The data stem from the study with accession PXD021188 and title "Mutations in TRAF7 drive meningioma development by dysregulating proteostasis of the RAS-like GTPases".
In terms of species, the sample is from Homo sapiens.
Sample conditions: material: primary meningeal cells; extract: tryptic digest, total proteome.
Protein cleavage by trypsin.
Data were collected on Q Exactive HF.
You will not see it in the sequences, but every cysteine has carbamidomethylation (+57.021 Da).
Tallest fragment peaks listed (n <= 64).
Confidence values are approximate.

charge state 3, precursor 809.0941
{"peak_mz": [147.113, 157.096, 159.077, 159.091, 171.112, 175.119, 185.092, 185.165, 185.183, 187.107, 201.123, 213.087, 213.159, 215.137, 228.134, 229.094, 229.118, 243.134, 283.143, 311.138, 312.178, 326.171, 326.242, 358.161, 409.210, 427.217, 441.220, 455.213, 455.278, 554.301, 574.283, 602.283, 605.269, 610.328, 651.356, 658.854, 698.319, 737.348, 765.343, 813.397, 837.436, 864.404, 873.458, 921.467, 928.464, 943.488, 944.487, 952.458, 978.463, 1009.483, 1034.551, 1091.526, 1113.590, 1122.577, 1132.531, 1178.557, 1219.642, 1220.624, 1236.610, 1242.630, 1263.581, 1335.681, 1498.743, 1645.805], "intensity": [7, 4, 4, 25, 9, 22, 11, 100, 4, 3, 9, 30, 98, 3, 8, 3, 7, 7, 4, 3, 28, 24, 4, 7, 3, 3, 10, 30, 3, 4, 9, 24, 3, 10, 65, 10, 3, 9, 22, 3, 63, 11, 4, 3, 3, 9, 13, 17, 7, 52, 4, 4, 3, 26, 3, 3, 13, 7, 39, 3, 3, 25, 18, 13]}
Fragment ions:
y1	175.119
y2	312.178
y3	441.220
y4	554.301
y5	651.356
y6	837.436
y7	952.458
y8	1009.483
y9	1122.577
y10	1236.610
y11	1335.681
y12	1498.743
y13	1645.805
b2	213.159
b3	326.242
a2	185.165
int LG	171.112
int PD-CO	185.092
int DL-CO	201.123
int PD	213.087
int LE-CO	215.137
int NL	228.134
int DL	229.118
int LE	243.134
int FY-CO	283.143
int FY	311.138
int LPD	326.171
int DLE	358.161
int PDLE	455.213
int PDLEF	602.283
int PDLEFY	765.343
immonium W	159.091
Candidate: VLLPDLEFYVNLGDWPLEHR 0.99
PTMs: none
Elemental formula: C115H169N27O31
Theoretical neutral mass: 2424.2478 Da
Share of listed intensity explained: 83%
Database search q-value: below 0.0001
Protein: Protein O-glucosyltransferase 3 (POGLUT3, Q7Z4H8)
Observed mass: 2424.260 Da
Order taken from the database: V1-L2, P4-E7